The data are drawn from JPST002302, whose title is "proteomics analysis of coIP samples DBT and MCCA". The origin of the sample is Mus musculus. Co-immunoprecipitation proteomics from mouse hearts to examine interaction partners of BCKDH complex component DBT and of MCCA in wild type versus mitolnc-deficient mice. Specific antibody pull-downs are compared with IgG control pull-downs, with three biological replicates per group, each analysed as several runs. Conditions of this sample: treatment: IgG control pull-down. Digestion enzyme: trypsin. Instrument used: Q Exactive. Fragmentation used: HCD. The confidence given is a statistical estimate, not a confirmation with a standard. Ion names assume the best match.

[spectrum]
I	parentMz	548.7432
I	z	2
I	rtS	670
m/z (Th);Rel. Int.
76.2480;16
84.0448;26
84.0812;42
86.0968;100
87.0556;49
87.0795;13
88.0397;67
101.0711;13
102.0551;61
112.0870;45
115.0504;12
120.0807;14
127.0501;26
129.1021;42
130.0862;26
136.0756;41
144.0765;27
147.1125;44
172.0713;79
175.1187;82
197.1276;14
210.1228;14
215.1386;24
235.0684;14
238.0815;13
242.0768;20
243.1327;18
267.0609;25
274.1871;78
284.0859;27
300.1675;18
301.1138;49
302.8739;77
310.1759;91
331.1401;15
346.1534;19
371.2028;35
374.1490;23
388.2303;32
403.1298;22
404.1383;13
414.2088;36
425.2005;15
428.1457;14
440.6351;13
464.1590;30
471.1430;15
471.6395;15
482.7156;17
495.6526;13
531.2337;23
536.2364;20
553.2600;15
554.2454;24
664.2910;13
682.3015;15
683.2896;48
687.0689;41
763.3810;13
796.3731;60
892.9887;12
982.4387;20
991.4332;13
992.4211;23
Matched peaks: 86.0968 [imm. L/I] | 310.1759 [y2] | 172.0713 [b2] | 88.0397 [imm. D] | 102.0551 [imm. E] | 796.3731 [y6] | 301.1138 [b3] | 87.0556 [a1] | 683.2896 [y5] | 147.1125 [y1] | 84.0812 [imm. K-NH3] | 129.1021 [y1-H2O] | 136.0756 [imm. Y] | 144.0765 [a2] | 284.0859 [b3-NH3] | 130.0862 [y1-NH3] | 84.0448 [imm. E-H2O] | 554.2454 [y4] | 982.4387 [y8] | 536.2364 [y4-H2O] | 482.7156 [y8-H2O 2+] | 425.2005 [y3]
Possible identities:
1. NGELEQ[Deamidated]DYK (90%)
Mods: deamidation on Q6 | Monoisotopic mass: 1095.4720 Da | Precursor error: -0.2 ppm | Cleavages seen: 8 of 8